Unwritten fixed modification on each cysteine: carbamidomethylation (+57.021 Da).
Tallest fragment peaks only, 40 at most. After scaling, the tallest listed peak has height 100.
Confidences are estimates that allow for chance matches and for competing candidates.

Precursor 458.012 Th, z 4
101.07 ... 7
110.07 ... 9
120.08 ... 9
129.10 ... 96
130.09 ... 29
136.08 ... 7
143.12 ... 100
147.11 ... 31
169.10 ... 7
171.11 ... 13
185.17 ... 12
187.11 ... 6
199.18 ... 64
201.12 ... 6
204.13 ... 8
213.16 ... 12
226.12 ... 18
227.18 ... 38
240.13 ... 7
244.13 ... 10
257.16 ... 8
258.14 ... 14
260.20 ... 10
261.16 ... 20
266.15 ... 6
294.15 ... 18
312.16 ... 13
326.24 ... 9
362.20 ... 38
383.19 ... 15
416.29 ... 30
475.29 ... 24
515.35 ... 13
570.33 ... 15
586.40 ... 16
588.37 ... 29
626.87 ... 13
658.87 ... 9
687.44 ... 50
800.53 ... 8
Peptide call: GLVDKIM(ox)VDRINLAQK
Probability: 0.60
Precursor neutral mass: 1828.019 Da
Fragment assignments:
a2+: 143.12
y1-H2O+: 129.10
y1+: 147.11
y1-NH3+: 130.09
y2-NH3+: 258.14
y11-CH4SO++: 626.87
b2+: 171.11
y11++: 658.87
y2-H2O+: 257.16
Q immonium: 101.07

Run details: The sample derives from Homo sapiens. Experimental condition: material: primary fibroblasts; treatment: untreated control; extract: nuclear protein fraction; method: LC-MS/MS Q Exactive, data-dependent, label-free. Proteolysis was carried out with trypsin. Ions fragmented via HCD.